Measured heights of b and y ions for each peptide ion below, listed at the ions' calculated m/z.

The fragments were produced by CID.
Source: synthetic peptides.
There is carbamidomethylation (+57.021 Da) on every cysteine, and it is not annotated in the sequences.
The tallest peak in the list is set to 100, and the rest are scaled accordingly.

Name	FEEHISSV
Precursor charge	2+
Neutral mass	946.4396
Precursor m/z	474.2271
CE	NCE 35
Peak m/z	Relative	assignment
415.688	100	b7++
671.336	36	y6
743.336	36	b6
328.656	35	b5++
830.368	30	b7
656.304	27	b5
205.118	21	y2
277.118	20	b2
406.161	19	b3
271.650	15	y5++
543.220	10	b4
800.378	7	y7
292.150	6	y3
405.234	5	y4
372.172	4	b6++
542.293	4	y5
400.693	1	y7++

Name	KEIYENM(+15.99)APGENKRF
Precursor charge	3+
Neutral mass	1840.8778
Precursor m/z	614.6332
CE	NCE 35
Peak m/z	Relative	assignment
857.399	100	y14++
792.877	65	y13++
847.442	60	y7
424.225	41	y7++
736.335	34	y12++
462.710	19	b7++
590.282	14	y10++
760.856	10	b13++
654.804	9	y11++
995.450	8	b8
459.743	7	y8++
750.389	7	y6
777.378	7	b6
534.292	6	b4
564.325	6	y4
924.413	6	b7
371.229	5	b3
918.479	5	y8
663.335	4	b5
282.666	3	y4++
533.261	3	y9++
693.368	3	y5
258.145	2	b2
322.187	2	y2
389.193	2	b6++
450.282	2	y3
498.229	2	b8++
546.755	2	b9++
575.266	2	b10++

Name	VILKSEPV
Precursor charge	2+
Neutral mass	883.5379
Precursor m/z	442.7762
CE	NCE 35
Peak m/z	Relative	assignment
672.393	100	y6
213.160	32	b2
670.413	12	b6
215.139	10	y2
384.237	10	b7++
559.309	8	y5
326.244	4	b3
393.242	2	y7++
431.214	2	y4
541.371	2	b5
767.466	2	b7
785.477	2	y7

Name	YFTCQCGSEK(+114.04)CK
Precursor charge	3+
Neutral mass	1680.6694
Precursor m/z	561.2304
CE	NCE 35
Peak m/z	Relative	assignment
686.276	100	y10++
549.281	14	y3
311.139	10	b2
635.752	9	y9++
759.810	8	y11++
678.324	5	y4
822.377	4	y6
412.187	3	b3
491.708	3	y7++
765.356	3	y5
307.143	2	y2
555.737	2	y8++
383.182	1	y5++
688.274	1	b10++
982.408	1	y7

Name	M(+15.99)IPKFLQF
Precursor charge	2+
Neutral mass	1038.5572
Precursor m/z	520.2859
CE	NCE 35
Peak m/z	Relative	assignment
779.445	100	y6
437.746	59	b7++
261.127	37	b2
874.486	30	b7
166.086	13	y1
746.427	10	b6
294.145	4	y2
446.768	4	y7++
486.274	3	b4
373.717	2	b6++
390.226	2	y6++
407.229	2	y3
554.297	2	y4
633.343	2	b5
682.392	1	y5

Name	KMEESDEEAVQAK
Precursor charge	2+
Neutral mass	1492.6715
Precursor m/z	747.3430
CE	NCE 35
Peak m/z	Relative	assignment
1365.584	100	y12
1234.543	93	y11
976.458	76	y9
1148.478	67	b10
774.399	62	y7
1105.501	58	y10
720.287	48	b6
1049.409	46	b9
516.314	39	y5
1276.536	37	b11
889.426	34	y8
978.372	33	b8
1347.573	27	b12
645.357	26	y6
346.208	24	y3
445.277	19	y4
674.290	14	b12++
849.329	14	b7
518.228	12	b4
389.185	10	b3
683.296	10	y12++
260.143	8	b2
525.208	7	b9++
605.260	6	b5
218.150	5	y2
489.690	3	b8++
574.742	3	b10++
638.772	3	b11++
425.168	2	b7++

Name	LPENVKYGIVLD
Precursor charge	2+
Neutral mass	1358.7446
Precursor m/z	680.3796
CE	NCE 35
Peak m/z	Relative	assignment
623.838	100	y11++
1113.630	82	b10
553.298	75	b5
557.319	65	b10++
613.861	64	b11++
1014.562	62	b9
807.461	52	y7
575.311	32	y10++
1020.572	24	y9
1149.615	23	y10
247.129	19	y2
906.529	16	y8
507.785	15	b9++
901.478	14	b8
341.200	11	b6++
844.456	11	b7
346.197	9	y3
454.230	8	b4
340.187	7	b3
211.144	4	b2
422.732	3	b7++
459.281	3	y4
510.790	3	y9++
516.303	3	y5
1246.668	3	y11
451.243	2	b8++
453.768	2	y8++